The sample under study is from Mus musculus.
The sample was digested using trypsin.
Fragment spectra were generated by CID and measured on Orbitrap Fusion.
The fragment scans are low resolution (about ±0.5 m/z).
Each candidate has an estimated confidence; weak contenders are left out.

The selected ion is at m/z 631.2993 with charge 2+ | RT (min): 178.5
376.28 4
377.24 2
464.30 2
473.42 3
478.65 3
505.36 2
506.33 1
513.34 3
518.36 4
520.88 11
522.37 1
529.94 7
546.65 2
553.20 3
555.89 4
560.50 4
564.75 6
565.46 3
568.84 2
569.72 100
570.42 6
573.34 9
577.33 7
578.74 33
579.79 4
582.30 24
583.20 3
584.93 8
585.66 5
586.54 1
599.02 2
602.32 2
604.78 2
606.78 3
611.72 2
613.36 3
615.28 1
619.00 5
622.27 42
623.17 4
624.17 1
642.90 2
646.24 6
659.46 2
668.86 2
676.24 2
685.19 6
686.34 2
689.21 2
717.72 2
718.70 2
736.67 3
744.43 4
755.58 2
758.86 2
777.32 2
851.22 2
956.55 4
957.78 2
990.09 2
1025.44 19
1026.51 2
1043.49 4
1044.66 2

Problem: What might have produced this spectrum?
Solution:
* [TMT6plex]-FSIS[Phospho]PDSLS (prob. 0.99)

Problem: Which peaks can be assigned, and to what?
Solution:
- precursor-H2O++, 622.27
- precursor-H3PO4++, 582.30
- b7-H2O, 1025.44
- b3, 577.33
- y6, 685.19
- b7, 1043.49
- y5, 518.36
- b4, 744.43
- b6, 956.55
- b7-H2O M+1, 1026.51
- b7 M+1, 1044.66
- y6 M+1, 686.34

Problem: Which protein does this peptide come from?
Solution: ATP-sensitive inward rectifier potassium channel 11 (Kcnj11, Q61743), residues 382 to 390.

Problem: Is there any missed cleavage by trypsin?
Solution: No missed sites.

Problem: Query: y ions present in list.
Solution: y5 and y6.

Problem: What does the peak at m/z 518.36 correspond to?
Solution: Peak m/z 518.36 -> y5: the last 5 residues (PDSLS), charge 1+.